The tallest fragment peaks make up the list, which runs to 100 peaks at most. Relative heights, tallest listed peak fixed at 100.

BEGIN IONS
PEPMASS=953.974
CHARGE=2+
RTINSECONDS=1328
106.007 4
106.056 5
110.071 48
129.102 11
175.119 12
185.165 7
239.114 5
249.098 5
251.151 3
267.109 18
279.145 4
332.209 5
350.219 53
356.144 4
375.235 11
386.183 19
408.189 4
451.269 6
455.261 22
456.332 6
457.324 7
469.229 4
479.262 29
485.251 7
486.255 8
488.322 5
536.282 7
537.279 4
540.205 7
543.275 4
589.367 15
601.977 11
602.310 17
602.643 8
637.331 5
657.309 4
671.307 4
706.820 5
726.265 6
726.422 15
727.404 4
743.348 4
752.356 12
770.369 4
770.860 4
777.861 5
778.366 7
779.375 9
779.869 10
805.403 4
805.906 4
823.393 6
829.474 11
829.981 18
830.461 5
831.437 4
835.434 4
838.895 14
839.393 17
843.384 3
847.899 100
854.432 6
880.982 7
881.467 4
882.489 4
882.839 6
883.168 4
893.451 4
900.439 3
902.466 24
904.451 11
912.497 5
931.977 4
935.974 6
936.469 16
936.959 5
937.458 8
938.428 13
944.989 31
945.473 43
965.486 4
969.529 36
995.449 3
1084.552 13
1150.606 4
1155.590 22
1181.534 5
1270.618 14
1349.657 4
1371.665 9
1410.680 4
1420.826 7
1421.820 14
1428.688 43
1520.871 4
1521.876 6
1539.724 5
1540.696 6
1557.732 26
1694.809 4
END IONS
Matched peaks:
175.119: y(1) +R
375.235: y(3) +TV
488.322: y(4) +L
589.367: y(5) +T
726.422: y(6) +H
912.497: y(7) +W
969.529: y(8) +G
1084.552: y(9) +D
1155.590: y(10) +A
1270.618: y(11) +D
1371.665: y(12) +T
1428.688: y(13) +G
1557.732: y(14) +E
779.375: y(14)++
1694.809: y(15) +H
847.899: y(15)++
904.451: y(16)++ +I
350.219: b(3) +VIH
479.262: b(4) +E
536.282: b(5) +G
637.331: b(6) +T
752.356: b(7) +D
823.393: b(8) +A
938.428: b(9) +D
995.449: b(10) +G
1181.534: b(11) +W
1410.680: y(13)-H2O
1539.724: y(14)-H2O
1540.696: y(14)-NH3
770.369: y(14)-H2O++
770.860: y(14)-NH3++
838.895: y(15)-H2O++
839.393: y(15)-NH3++
332.209: b(3)-H2O
185.165: a(2)
451.269: a(4)
945.473: prec-NH3++
239.114: HT internal
249.098: HE-H2O internal
251.151: IH internal
267.109: HE internal
110.071: Imm-H
Potential peptides:
- VIHEGTDADGWHTLTVR | 99%
Modifications: none; Chemical formula: C83H127N25O27; Matched intensity: 61%; Protein match: ABC transporter related (Amuc_0003, B2UL61); Neutral mass: 1905.933 Da

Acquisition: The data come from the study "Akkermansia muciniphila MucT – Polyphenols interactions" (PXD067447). The sample is from Akkermansia muciniphila ATCC BAA-835. Experimental condition: strain: MucT (ATCC BAA-835); material: cells; medium: basal medium; treatment: vehicle control; time: 21 h. Digestion: trypsin. MS/MS on Orbitrap Exploris 480, fragmentation by HCD.